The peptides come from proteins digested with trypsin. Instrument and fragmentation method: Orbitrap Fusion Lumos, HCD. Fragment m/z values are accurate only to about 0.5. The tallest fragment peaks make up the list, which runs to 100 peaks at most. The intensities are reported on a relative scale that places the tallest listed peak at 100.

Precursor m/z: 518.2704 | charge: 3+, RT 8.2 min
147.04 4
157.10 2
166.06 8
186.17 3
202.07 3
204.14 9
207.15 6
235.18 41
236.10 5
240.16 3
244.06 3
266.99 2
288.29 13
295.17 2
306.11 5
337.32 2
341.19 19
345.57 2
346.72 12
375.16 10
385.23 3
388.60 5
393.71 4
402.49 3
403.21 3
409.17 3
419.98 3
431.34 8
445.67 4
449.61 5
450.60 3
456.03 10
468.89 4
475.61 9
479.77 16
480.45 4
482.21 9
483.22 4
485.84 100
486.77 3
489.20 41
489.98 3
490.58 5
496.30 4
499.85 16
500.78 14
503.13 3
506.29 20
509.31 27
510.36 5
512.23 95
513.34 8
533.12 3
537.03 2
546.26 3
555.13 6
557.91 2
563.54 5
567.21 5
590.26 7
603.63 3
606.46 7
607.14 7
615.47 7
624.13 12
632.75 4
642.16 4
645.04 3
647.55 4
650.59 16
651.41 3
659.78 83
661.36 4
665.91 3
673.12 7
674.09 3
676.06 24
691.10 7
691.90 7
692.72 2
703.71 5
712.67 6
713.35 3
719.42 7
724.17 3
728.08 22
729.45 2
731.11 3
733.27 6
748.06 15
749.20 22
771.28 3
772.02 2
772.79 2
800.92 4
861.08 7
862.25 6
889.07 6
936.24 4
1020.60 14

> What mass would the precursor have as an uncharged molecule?
In daltons, 1551.789, from (m/z − 1.00728) × 3.

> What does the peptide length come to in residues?
The peptide is 15 residues long.

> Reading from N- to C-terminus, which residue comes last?
K, lysine.

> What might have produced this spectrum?
PHANIGTIGHVDHGK, confident, 99%

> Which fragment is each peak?
147.04 y1+; 204.14 y2+; 207.15 a2+; 235.18 b2+; 288.29 y8+++ or b3-H2O+; 306.11 b3+; 341.19 y3+; 375.16 y7++; 431.34 b9++; 456.03 y4+; 482.21 y9++; 485.84 y14+++; 499.85 b10++; 512.23 parent-H2O+++; 590.26 b6+; 624.13 y12++; 659.78 y13++; 749.20 y7+; 1020.60 y10+

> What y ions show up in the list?
y1, y2, y3, y4, y7, y9, y10, y12, y13 and y14.